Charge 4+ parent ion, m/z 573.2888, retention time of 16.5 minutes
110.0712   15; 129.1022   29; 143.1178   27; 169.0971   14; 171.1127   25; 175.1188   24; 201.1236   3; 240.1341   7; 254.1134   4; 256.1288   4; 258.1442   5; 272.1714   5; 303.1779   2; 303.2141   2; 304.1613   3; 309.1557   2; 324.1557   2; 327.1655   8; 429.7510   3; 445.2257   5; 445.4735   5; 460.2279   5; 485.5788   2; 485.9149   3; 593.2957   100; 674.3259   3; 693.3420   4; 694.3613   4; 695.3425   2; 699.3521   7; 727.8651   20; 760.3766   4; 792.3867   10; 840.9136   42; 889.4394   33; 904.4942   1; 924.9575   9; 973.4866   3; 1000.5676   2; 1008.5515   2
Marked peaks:
- 110.0712: immonium H
- 143.1178: a2
- 169.0971: int(PA)
- 171.1127: b2
- 175.1188: y1
- 240.1341: b3-H2O
- 256.1288: int(SPA)
- 258.1442: b3
- 324.1557: int(PPE)
- 327.1655: b4-H2O
- 485.5788: y13^3
- 485.9149: y13^3 13C
- 593.2957: y16^3
- 694.3613: y6
- 699.3521: y12^2
- 727.8651: y13^2
- 792.3867: y14^2
- 840.9136: y15^2
- 889.4394: y16^2
- 924.9575: y17^2
- 973.4866: y18^2
Candidate: VASSPAPPEGPSHPREPSTPHR
Reliability: 0.99
Modified residues: none
Calculated monoisotopic mass: 2289.1250 Da
Mass error: +0.5 ppm
Intensity explained: 80%
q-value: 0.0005
From protein: Citron Rho-interacting kinase (CIT, O14578)
Organism: Homo sapiens
Neutral mass: 2289.126 Da
Residues whose order the peaks leave open: V1-A2, P11-E16, P17-H21

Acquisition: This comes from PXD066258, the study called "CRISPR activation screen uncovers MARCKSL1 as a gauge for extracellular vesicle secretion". The material is from Homo sapiens. The study asks how cells balance plasma membrane budding and late endosome fusion in extracellular vesicle release, following up a CRISPRa screen that identified MARCKSL1 as a regulator of CD63 surface display. These runs are gel bands from TurboID proximity biotinylation pull-downs used to find MARCKSL1 interaction partners in human cells. Proteins were digested with trypsin. Fragmentation mode: HCD.